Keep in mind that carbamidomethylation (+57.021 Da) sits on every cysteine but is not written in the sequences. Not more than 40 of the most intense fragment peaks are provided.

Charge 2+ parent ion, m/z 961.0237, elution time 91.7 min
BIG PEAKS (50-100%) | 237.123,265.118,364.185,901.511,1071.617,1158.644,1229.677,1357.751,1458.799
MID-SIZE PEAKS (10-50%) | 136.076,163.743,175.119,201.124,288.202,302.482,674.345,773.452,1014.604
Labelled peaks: 175.119 [y1 +R] | 288.202 [y2 +L] | 773.452 [y7] | 901.511 [y9 +GA] | 1014.604 [y10 +I] | 1071.617 [y11 +G] | 1158.644 [y12 +S] | 1229.677 [y13 +A] | 1357.751 [y15 +GA] | 1458.799 [y16 +T] | 265.118 [b2 +TY] | 364.185 [b3 +V] | 674.345 [b7-H2O] | 237.123 [a2] | 201.124 [int(VT)] | 136.076 [immonium Y]
Putative peptide: TYVVTGAASGIGAATAELLR, secure, 99%
Mods: none | Theoretical neutral mass: 1920.0316 Da | Precursor error: +0.6 ppm | Explained intensity: 95% | Precursor neutral mass: 1920.033 Da

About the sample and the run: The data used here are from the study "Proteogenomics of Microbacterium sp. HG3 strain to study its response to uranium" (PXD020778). Sample organism: Microbacterium sp. The sample: strain: HG3. Proteolysis was carried out with trypsin. The mass spectrometer used for acquisition was Q Exactive HF.